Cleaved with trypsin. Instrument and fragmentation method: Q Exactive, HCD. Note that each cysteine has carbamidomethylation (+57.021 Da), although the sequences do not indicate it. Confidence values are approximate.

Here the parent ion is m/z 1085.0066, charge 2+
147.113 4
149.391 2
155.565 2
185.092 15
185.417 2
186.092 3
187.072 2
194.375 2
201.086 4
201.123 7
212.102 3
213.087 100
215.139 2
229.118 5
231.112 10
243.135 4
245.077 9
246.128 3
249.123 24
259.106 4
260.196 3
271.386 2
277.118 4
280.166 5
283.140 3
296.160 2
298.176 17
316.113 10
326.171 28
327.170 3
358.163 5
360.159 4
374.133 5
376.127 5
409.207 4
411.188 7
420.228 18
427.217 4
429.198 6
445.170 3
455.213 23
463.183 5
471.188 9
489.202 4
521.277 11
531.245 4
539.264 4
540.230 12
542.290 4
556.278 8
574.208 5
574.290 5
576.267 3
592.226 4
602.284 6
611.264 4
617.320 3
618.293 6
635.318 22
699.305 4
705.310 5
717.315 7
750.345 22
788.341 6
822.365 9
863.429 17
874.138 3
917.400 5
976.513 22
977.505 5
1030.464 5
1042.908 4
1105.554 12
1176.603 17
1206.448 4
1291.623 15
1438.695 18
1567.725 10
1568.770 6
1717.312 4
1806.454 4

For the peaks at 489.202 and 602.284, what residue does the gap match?
The peaks are 113.082 apart, matching leucine or isoleucine (L/I) with residue mass 113.084.

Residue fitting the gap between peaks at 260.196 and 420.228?
Observed 160.032, residue mass 160.031, matched to cysteine (C) with carbamidomethylation.

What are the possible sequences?
EFPDIEFDAELLDNTCLK - 99%

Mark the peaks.
y1+ 147.11, a2+ 249.12, b2-H2O+ 259.11, y2+ 260.20, b2+ 277.12, internal-DAE 316.11, internal-PDI 326.17, internal-DIE 358.16, internal-NTC 376.13, y3+ 420.23, internal-DAEL 429.20, internal-PDIE 455.21, internal-EFDA 463.18, b4-H2O+ 471.19, b4+ 489.20, y4+ 521.28, a5+ 574.29, b5+ 602.28, y5-NH3+ 618.29, y5+ 635.32, y6+ 750.35, y7+ 863.43, y8+ 976.51, y9+ 1105.55, y10+ 1176.60, y11+ 1291.62, y12+ 1438.70, y13+ 1567.73